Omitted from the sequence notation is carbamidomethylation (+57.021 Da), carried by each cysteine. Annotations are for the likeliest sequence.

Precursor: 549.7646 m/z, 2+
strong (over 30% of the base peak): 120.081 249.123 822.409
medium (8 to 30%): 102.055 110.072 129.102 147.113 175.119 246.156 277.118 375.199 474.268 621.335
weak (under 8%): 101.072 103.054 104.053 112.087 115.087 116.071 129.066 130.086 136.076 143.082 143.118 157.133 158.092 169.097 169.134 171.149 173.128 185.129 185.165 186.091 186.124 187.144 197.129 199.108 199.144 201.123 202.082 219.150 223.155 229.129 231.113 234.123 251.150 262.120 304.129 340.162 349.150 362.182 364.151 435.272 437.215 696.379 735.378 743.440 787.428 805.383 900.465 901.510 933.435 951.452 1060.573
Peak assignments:
ion	m/z
y1+	175.119
y2+	246.156
y3+	375.199
y4+	474.268
y5+	621.335
y6+	735.378
y7+	822.409
y8+	951.452
b2+	277.118
b3+	364.151
y1-NH3+	158.092
y2-NH3+	229.129
y7-NH3+	805.383
y8-H2O+	933.435
a2+	249.123
internal-SN	202.082
internal-NF-CO	234.123
internal-NF	262.120
internal-SNF	349.150
imm. E	102.055
imm. R-NH3	112.087
imm. F	120.081
Peptide call: FESNFVEAR (firm)
Modified residues: none | Precursor error: +0.4 ppm | Share of listed intensity explained: 65% | Bonds covered: 8 of 8 | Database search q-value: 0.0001 | Protein's organism: Neurospora crassa | Observed mass: 1097.515 Da

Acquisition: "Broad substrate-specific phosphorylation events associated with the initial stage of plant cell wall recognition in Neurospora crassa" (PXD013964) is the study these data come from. Species of origin: Neurospora crassa. The sample: strain: FGSC 2489; genotype: wild type; medium: Vogel's salts, pre-grown on 2% sucrose; treatment: glucomannodextrins; dose: 2 mM; time: 2 minute. Cleaved with trypsin. The mass spectrometer used for acquisition was Q Exactive.